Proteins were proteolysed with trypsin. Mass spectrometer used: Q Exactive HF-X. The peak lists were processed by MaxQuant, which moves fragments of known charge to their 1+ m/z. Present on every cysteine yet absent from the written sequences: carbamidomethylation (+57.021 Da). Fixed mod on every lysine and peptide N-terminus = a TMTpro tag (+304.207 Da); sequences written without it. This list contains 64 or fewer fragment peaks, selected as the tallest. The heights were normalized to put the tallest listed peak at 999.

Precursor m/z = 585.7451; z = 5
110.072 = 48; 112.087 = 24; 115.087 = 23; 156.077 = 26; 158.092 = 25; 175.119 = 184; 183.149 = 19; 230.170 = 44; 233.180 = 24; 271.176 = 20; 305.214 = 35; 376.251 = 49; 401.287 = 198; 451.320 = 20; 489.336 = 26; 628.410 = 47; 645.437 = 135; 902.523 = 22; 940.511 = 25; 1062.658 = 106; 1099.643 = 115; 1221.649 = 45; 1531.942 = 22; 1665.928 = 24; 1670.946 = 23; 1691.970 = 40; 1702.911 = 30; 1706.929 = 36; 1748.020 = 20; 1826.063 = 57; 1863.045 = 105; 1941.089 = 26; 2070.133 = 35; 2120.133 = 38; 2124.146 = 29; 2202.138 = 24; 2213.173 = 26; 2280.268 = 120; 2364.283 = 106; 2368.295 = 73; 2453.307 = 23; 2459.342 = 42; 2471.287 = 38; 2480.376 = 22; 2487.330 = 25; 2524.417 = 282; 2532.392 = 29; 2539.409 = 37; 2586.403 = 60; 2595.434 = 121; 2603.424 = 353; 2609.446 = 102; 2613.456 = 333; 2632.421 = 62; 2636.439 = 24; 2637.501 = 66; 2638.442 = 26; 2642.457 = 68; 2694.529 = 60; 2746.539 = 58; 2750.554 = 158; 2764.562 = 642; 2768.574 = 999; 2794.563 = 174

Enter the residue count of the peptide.
Peptide length = 17 residues.

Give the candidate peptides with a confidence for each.
1. ALRPLEDKSEDNKDILR, almost certain, 99%

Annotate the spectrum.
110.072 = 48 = none; 112.087 = 24 = Imm-R-NH3; 115.087 = 23 = none; 156.077 = 26 = none; 158.092 = 25 = y(1)-NH3; 175.119 = 184 = y(1); 183.149 = 19 = none; 230.170 = 44 = none; 233.180 = 24 = none; 271.176 = 20 = y(2)-NH3; 305.214 = 35 = tag ion; 376.251 = 49 = b(1); 401.287 = 198 = y(3); 451.320 = 20 = none; 489.336 = 26 = b(2); 628.410 = 47 = b(3)-NH3; 645.437 = 135 = b(3); 902.523 = 22 = none; 940.511 = 25 = none; 1062.658 = 106 = y(6); 1099.643 = 115 = b(7); 1221.649 = 45 = none; 1531.942 = 22 = b(8); 1665.928 = 24 = none; 1670.946 = 23 = none; 1691.970 = 40 = none; 1702.911 = 30 = none; 1706.929 = 36 = none; 1748.020 = 20 = b(10); 1826.063 = 57 = y(10); 1863.045 = 105 = b(11); 1941.089 = 26 = y(11); 2070.133 = 35 = y(12); 2120.133 = 38 = none; 2124.146 = 29 = none; 2202.138 = 24 = none; 2213.173 = 26 = none; 2280.268 = 120 = y(14); 2364.283 = 106 = none; 2368.295 = 73 = none; 2453.307 = 23 = none; 2459.342 = 42 = none; 2471.287 = 38 = none; 2480.376 = 22 = none; 2487.330 = 25 = none; 2524.417 = 282 = b(14); 2532.392 = 29 = none; 2539.409 = 37 = none; 2586.403 = 60 = none; 2595.434 = 121 = none; 2603.424 = 353 = none; 2609.446 = 102 = none; 2613.456 = 333 = none; 2632.421 = 62 = none; 2636.439 = 24 = none; 2637.501 = 66 = b(15); 2638.442 = 26 = none; 2642.457 = 68 = none; 2694.529 = 60 = none; 2746.539 = 58 = none; 2750.554 = 158 = none; 2764.562 = 642 = none; 2768.574 = 999 = none; 2794.563 = 174 = none

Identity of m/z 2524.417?
m/z 2524.417 is assigned as b(14), that is, the first 14 residues (ALRPLEDKSEDNKD), charge 1+.